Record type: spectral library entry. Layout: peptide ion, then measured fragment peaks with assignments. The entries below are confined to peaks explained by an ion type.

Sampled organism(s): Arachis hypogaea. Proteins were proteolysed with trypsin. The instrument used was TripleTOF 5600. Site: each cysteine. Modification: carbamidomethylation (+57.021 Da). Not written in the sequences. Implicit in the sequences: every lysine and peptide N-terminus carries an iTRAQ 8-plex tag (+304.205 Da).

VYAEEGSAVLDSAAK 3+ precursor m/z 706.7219
- 136.076 ... 30 "imm. Y"
- 404.281 ... 100 "b1"
- 451.319 ... 61 "y1"
- 522.354 ... 50 "y2"
- 567.342 ... 60 "b2"
- 593.399 ... 19 "y3"
- 638.391 ... 43 "b3"
- 680.431 ... 18 "y4"
- 767.411 ... 42 "y13-H2O²⁺"
- 767.435 ... 39 "b4"
- 795.448 ... 25 "y5"
- 896.463 ... 15 "b5"
- 908.545 ... 25 "y6"
- 1040.535 ... 17 "b7"
- 1093.533 ... 22 "b8-H2O"
- 1111.565 ... 26 "b8"
Probability: 99%

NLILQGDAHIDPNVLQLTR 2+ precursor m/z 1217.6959
- 175.120 ... 2 "y1"
- 311.175 ... 1 "int. PNV"
- 389.254 ... 1 "y3"
- 419.257 ... 13 "b1"
- 504.347 ... 5 "a2"
- 517.313 ... 2 "y4"
- 532.342 ... 15 "b2"
- 617.430 ... 3 "a3"
- 630.401 ... 3 "y5"
- 645.425 ... 17 "b3"
- 758.512 ... 10 "b4"
- 886.572 ... 8 "b5"
- 923.525 ... 1 "y8-NH3"
- 940.564 ... 100 "y8"
- 1055.589 ... 7 "y9"
- 1058.620 ... 12 "b7"
- 1129.656 ... 3 "b8"
- 1168.687 ... 3 "y10"
- 1208.698 ... 1 "p-H2O²⁺"
- 1266.702 ... 2 "b9"
- 1305.729 ... 3 "y11"
- 1376.780 ... 12 "y12"
- 1379.810 ... 2 "b10"
- 1494.833 ... 33 "b11"
Probability: 99%

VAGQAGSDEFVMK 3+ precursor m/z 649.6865
- 245.076 ... 10 "int. DE"
- 305.210 ... 20 "whole tag"
- 376.289 ... 6 "a1"
- 404.279 ... 63 "b1"
- 451.318 ... 73 "y1"
- 475.311 ... 24 "b2"
- 532.334 ... 12 "b3"
- 582.360 ... 100 "y2"
- 660.391 ... 40 "b4"
- 681.420 ... 24 "y3"
- 731.435 ... 21 "b5"
- 788.466 ... 12 "b6"
- 828.507 ... 9 "y4"
- 990.512 ... 20 "b8"
- 1119.538 ... 30 "b9"
- 1266.627 ... 10 "b10"
Probability: 99%

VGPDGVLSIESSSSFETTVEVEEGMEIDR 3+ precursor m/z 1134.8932
- 175.120 ... 54 "y1"
- 404.281 ... 100 "b1"
- 461.305 ... 36 "b2"
- 720.322 ... 34 "y6"
- 730.409 ... 42 "b5"
- 829.480 ... 42 "b6"
- 849.388 ... 39 "y7"
- 942.560 ... 36 "b7"
- 978.425 ... 79 "y8"
- 1011.584 ... 48 "b8-H2O"
- 1029.598 ... 40 "b8"
- 1077.504 ... 47 "y9"
- 1124.679 ... 48 "b9-H2O"
- 1142.690 ... 39 "b9"
- 1206.532 ... 36 "y10"
- 1271.702 ... 33 "b10"
Probability: 99%